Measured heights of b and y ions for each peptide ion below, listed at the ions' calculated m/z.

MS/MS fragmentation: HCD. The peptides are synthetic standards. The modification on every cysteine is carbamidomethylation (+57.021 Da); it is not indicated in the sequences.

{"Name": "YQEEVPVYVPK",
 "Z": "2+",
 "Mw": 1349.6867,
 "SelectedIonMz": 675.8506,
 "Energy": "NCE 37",
 "Mz": [147.11,244.17,292.13,343.23,351.71,421.17,506.30,550.21,605.37,649.28,702.42,801.49,845.40,930.53,1059.57],
 "y": [14,100,50,16,4,12,8,5,1,1,21,3,1,2,4],
 "annotation": ["y1","y2","b2","y3","y6++","b3","y4","b4","y5","b5","y6","y7","b7","y8","y9"]}

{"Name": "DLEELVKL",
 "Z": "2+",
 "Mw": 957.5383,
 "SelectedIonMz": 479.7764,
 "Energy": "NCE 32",
 "Mz": [132.10,229.12,260.20,358.16,359.27,472.35,487.20,600.29,601.39,730.43],
 "y": [14,51,100,17,26,17,20,9,29,60],
 "annotation": ["y1","b2","y2","b3","y3","y4","b4","b5","y5","y6"]}

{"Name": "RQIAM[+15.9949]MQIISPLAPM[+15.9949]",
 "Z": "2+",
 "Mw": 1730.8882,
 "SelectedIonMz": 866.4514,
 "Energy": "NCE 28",
 "Mz": [166.05,263.11,334.14,494.76,544.28,551.30,594.82,631.31,643.34,699.88,875.42,988.51,1101.59,1188.62,1398.76,1469.80],
 "y": [29,100,13,3,9,2,5,4,2,2,2,4,12,14,6,39],
 "annotation": ["y1","y2","y3","b8++","y5","b9++","b10++","y6","b11++","b12++","b7","b8","b9","b10","b12","b13"]}

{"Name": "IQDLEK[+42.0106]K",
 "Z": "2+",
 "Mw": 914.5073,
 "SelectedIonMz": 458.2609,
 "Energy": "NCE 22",
 "Mz": [147.11,242.15,317.22,357.18,401.72,446.26,470.26,559.34,599.30,674.37,769.41,802.43],
 "y": [3,38,8,7,15,6,1,10,1,100,1,25],
 "annotation": ["y1","b2","y2","b3","y6++","y3","b4","y4","b5","y5","b6","y6"]}

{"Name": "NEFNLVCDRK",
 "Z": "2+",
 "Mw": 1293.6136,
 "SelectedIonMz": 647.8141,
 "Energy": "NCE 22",
 "Mz": [147.11,244.09,303.21,391.16,418.24,452.74,505.20,526.27,578.27,590.79,618.29,677.34,717.36,790.42,904.47,992.41,1051.54],
 "y": [12,56,46,33,6,7,22,100,50,17,24,56,13,33,62,20,58],
 "annotation": ["y1","b2","y2","b3","y3","y7++","b4","y8++","y4","y9++","b5","y5","b6","y6","y7","b8","y8"]}

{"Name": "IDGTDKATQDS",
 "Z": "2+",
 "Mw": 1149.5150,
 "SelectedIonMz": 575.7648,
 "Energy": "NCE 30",
 "Mz": [106.05,221.08,229.12,286.14,349.14,450.18,523.24,649.32,701.35,764.34,865.39,922.41,930.45,1037.44],
 "y": [23,48,92,13,12,10,20,10,9,20,16,96,20,100],
 "annotation": ["y1","y2","b2","b3","y3","y4","b10++","y6","b7","y7","y8","y9","b9","y10"]}

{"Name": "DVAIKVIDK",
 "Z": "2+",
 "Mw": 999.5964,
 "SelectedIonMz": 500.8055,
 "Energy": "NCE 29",
 "Mz": [147.11,215.10,262.14,286.14,301.70,358.24,375.22,393.76,399.22,443.29,474.29,527.32,602.39,626.39,715.47,739.47,786.51,854.50],
 "y": [20,60,16,48,4,4,14,78,9,26,22,2,47,12,39,6,100,9],
 "annotation": ["y1","b2","y2","b3","y5++","y6++","y3","y7++","b4","y8++","y4","b5","y5","b6","y6","b7","y7","b8"]}